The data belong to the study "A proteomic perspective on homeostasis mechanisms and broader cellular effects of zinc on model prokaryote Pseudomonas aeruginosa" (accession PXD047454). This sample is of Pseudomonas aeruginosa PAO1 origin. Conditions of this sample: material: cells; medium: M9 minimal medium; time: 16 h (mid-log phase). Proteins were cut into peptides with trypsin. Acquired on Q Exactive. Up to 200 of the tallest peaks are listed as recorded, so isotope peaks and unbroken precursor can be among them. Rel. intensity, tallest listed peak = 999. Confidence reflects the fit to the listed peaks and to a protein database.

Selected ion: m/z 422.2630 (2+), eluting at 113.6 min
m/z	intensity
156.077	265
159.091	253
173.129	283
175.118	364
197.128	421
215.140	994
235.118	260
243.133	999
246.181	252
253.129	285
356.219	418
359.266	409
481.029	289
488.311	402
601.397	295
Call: ELLELVK
Conf.: 0.98
Mass error: +0.2 ppm
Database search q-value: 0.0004
From protein: Probable ATP-binding component of ABC transporter (PA3538, Q9HY73)
Location: 119-125
Organism: Pseudomonas aeruginosa
Annotated peaks:
- 246.181: y2
- 359.266: y3
- 488.311: y4
- 601.397: y5
- 243.133: b2
- 356.219: b3
- 215.140: a2